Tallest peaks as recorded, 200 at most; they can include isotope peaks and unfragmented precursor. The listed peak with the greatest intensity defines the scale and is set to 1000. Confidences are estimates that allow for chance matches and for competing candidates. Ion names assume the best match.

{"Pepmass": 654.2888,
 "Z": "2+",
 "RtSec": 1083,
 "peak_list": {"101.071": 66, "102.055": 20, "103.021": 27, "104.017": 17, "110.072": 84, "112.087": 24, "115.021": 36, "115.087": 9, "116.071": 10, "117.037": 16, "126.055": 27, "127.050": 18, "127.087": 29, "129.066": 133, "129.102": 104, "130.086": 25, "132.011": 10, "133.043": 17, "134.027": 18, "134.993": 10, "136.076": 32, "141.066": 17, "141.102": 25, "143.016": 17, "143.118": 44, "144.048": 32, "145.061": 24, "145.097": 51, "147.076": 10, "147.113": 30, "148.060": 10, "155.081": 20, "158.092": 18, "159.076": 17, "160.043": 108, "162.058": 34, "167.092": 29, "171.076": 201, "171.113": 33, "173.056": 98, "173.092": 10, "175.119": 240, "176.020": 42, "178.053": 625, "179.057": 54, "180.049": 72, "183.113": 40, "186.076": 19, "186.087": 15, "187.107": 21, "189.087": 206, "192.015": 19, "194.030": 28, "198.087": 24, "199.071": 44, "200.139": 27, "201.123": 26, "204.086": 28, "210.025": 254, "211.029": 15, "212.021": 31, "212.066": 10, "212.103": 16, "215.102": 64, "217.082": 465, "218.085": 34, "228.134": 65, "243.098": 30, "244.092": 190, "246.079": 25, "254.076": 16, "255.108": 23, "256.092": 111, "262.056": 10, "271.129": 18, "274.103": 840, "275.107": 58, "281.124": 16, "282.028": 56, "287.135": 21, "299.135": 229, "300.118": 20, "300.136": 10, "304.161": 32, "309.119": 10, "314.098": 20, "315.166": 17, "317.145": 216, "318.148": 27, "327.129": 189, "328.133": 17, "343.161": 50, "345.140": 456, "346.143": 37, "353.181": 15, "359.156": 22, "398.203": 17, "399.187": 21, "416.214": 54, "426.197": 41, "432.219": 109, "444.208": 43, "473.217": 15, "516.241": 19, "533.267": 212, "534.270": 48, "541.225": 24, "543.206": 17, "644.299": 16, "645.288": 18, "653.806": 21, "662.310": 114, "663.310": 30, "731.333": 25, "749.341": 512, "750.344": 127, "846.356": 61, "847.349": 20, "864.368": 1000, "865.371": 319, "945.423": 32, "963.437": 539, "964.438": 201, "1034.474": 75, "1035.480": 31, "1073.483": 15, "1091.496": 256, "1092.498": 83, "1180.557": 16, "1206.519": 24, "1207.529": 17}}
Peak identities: y1 at 175.12 | y2 at 304.16 | y4 at 432.22 | y5 at 533.27 | y6 at 662.31 | y7 at 749.34 | y8 at 864.37 | y9 at 963.44 | y10 at 1034.47 | y11 at 1091.50 | y12 at 1206.52 | b2 at 217.08 | b3 at 274.10 | b4 at 345.14 | b5 at 444.21 | y1-NH3 at 158.09 | y2-NH3 at 287.14 | y5-NH3 at 516.24 | y6-H2O at 644.30 | y7-H2O at 731.33 | y8-H2O at 846.36 | y9-H2O at 945.42 | y9-H2O++ at 473.22 | y11-H2O at 1073.48 | b2-H2O at 199.07 | b3-H2O at 256.09 | b4-H2O at 327.13 | b5-H2O at 426.20 | b6-H2O at 541.23 | a2 at 189.09 | a4 at 317.15 | a5 at 416.21 | precursor-H2O++ at 645.29 | int GA-CO at 101.07 | int GA at 129.07 | int TG-H2O at 141.07 | int AV-CO at 143.12 | int DG-CO at 145.06 | int TG at 159.08 | int AV at 171.11 | int DG at 173.06 | int VD-CO at 187.11 | int VD at 215.10 | int GAV at 228.13 | int DGA at 244.09 | int DGAV at 343.16 | int ETGA at 359.16 | immonium E at 102.06 | immonium R-NH3 at 112.09 | b2 isotope at 218.09 | b3 isotope at 275.11 | a4 isotope at 318.15 | b4-H2O isotope at 328.13 | b4 isotope at 346.14 | y5 isotope at 534.27 | y6 isotope at 663.31 | y7 isotope at 750.34 | y8 isotope at 865.37 | y9 isotope at 964.44 | y10 isotope at 1035.48 | y11 isotope at 1092.50 | y12 isotope at 1207.53
Likeliest peptide: TDGAVDSETGAER
Conf.: 0.99
PTMs: none | Chemical formula: C50H82N16O25 | Precursor error: -0.5 ppm | Bond coverage: 11 of 12

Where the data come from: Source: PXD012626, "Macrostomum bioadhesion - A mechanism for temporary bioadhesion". organism=Macrostomum lignano. The sample: strain: DV1; material: adhesive footprints. Protease: trypsin. Fragment spectra were generated by HCD and measured on Q Exactive.